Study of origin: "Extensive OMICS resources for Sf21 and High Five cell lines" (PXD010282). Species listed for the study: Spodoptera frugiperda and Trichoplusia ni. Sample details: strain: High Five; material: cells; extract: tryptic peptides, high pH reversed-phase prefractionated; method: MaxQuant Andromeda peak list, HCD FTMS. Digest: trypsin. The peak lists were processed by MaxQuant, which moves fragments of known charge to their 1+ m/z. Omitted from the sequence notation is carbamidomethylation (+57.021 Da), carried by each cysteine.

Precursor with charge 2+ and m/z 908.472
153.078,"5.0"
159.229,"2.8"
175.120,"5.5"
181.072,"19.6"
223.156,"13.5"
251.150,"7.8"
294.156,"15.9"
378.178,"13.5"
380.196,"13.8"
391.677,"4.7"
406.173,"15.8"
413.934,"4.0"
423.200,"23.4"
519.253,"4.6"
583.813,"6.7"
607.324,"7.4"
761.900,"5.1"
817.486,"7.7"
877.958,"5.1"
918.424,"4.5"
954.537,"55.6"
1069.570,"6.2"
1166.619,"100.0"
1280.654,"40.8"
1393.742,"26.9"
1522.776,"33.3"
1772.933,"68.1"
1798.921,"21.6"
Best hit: [Carbamyl]-HLEINPDHSIVETLR (probable, 90%)
Chemical formula: C78H126N24O26; Monoisotopic mass: 1814.9275 Da; Share of listed intensity explained: 65%; Cleavages seen: 9 of 14; Neutral mass: 1814.929 Da; Order not fixed by the main ion series: S9-L14
Ions assigned: a1 153.078, y1 175.120, b1 181.072, b2 294.156, b3 423.200, y10++ 583.813, y13++ 761.900, y7 817.486, y8 954.537, y9 1069.570, y10 1166.619, y11 1280.654, y12 1393.742, y13 1522.776